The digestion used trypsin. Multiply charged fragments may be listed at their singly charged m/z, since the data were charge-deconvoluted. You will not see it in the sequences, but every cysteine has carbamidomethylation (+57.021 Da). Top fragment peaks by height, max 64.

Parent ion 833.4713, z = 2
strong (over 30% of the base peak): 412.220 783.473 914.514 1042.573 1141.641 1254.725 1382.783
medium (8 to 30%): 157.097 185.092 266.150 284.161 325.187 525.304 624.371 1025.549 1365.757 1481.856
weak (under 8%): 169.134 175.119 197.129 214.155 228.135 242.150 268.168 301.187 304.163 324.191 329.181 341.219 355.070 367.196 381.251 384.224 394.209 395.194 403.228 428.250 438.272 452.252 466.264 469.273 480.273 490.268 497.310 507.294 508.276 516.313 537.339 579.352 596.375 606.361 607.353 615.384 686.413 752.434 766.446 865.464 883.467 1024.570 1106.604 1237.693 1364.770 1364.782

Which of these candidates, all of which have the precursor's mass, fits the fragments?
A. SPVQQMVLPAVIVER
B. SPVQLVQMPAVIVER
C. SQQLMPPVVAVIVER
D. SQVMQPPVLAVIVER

Final answer: B, SPVQLVQMPAVIVER. For the b and y ions, the match counts are 14 for A, 19 for B, 6 for C and 6 for D.

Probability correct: 0.99
Peak assignments: {"157.097": "a(2)", "169.134": "internal PV-CO", "175.119": "y(1)", "185.092": "b(2)", "197.129": "internal PV", "214.155": "internal QL-CO", "228.135": "internal VQ", "242.150": "internal QL", "266.150": "b(3)-H2O", "268.168": "internal PAV", "284.161": "b(3)", "304.163": "y(2)", "325.187": "internal PVQ", "341.219": "internal VQL", "381.251": "internal PAVI", "384.224": "a(4)", "394.209": "b(4)-H2O", "395.194": "b(4)-NH3", "403.228": "y(3)", "412.220": "b(4)", "438.272": "internal PVQL", "497.310": "a(5)", "507.294": "b(5)-H2O", "508.276": "b(5)-NH3", "516.313": "y(4)", "525.304": "b(5)", "537.339": "internal PVQLV", "596.375": "a(6)", "606.361": "b(6)-H2O", "615.384": "y(5)", "624.371": "b(6)", "752.434": "b(7)", "766.446": "y(7)-NH3", "783.473": "y(7)", "865.464": "b(8)-H2O", "883.467": "b(8)", "914.514": "y(8)", "1024.570": "y(9)-H2O", "1025.549": "y(9)-NH3", "1042.573": "y(9)", "1141.641": "y(10)", "1237.693": "y(11)-NH3", "1254.725": "y(11)", "1364.770": "y(12)-H2O", "1365.757": "y(12)-NH3", "1382.783": "y(12)", "1481.856": "y(13)"}